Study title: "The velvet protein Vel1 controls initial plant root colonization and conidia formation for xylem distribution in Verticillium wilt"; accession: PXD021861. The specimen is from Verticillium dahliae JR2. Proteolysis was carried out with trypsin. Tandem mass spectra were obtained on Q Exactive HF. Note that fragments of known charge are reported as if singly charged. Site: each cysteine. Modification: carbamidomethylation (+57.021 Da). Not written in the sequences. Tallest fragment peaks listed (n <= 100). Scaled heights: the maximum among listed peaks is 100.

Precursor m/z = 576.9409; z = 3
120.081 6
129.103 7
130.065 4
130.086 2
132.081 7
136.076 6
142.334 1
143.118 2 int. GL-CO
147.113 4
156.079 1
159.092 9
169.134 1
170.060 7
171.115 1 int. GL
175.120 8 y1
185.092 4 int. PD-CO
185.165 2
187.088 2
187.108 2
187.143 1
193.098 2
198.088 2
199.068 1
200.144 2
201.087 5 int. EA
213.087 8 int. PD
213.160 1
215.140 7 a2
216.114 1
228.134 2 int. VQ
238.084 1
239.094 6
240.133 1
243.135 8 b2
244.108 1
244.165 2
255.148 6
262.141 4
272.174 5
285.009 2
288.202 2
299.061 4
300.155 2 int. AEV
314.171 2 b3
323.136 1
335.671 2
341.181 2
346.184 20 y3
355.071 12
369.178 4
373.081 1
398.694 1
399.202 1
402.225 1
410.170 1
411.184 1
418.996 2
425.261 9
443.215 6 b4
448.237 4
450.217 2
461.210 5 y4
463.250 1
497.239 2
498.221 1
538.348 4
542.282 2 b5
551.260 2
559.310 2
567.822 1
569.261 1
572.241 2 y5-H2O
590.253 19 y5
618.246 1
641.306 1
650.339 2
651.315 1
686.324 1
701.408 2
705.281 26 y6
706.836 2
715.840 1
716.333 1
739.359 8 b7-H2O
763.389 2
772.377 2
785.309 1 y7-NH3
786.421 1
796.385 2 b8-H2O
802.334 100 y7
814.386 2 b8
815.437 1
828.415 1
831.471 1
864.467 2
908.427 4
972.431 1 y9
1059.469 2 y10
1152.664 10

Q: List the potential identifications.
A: LEAEVQSGLPDEDGNR (near certain, 99%)

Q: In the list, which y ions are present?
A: y1, y3, y4, y5, y6, y7, y9 and y10.

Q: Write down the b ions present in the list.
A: b2, b3, b4, b5 and b8.